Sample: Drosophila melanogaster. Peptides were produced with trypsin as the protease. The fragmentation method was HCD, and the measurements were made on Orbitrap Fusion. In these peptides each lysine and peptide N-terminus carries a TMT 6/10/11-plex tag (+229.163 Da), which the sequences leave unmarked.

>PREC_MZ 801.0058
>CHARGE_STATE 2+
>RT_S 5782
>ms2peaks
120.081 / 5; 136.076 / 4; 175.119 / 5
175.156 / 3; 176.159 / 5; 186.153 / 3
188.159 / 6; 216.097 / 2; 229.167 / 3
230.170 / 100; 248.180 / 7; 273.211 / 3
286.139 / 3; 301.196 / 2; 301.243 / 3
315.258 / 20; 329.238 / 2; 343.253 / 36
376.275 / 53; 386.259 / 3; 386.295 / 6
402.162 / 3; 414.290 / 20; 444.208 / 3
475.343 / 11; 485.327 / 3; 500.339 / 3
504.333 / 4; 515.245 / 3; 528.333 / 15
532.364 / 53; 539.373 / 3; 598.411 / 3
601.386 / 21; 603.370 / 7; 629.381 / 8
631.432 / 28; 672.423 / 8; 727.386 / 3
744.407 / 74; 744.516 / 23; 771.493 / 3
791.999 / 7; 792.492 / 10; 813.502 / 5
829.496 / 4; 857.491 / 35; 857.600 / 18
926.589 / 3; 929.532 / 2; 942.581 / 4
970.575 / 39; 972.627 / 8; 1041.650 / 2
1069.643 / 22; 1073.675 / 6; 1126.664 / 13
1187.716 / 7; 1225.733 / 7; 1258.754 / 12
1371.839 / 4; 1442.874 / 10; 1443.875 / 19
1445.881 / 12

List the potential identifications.
LANTDILVGVK
ID confidence: almost certain

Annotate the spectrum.
230.170,tag ion
744.407,b5
532.364,y3
376.275,y1
970.575,b7
343.253,b1
857.491,b6
631.432,y4
744.516,y5
1069.643,b8
601.386,a4
414.290,b2
315.258,a1
857.600,y6
528.333,b3
1126.664,b9
1258.754,y10
475.343,y2
792.492,parent-17(2+)
972.627,y7
629.381,b4
1187.716,y9
791.999,parent-18(2+)
1225.733,b10
1073.675,y8
386.295,a2
829.496,a6
942.581,a7
500.339,a3
402.162,internal ANTD
444.208,internal NTDI
727.386,b5-17
216.097,internal NT
1041.650,a8

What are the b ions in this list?
b1, b2, b3, b4, b5, b6, b7, b8, b9 and b10.

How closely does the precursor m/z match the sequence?
Calculated m/z: 801.0055; error: +0.3 ppm.

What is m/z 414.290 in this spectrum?
The ion observed at m/z 414.290 is b2. It represents the first 2 residues (LA), charge 1+.

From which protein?
Ribosomal RNA-processing protein 42 (Rrp42, Q29QQ9), residues 53 to 63.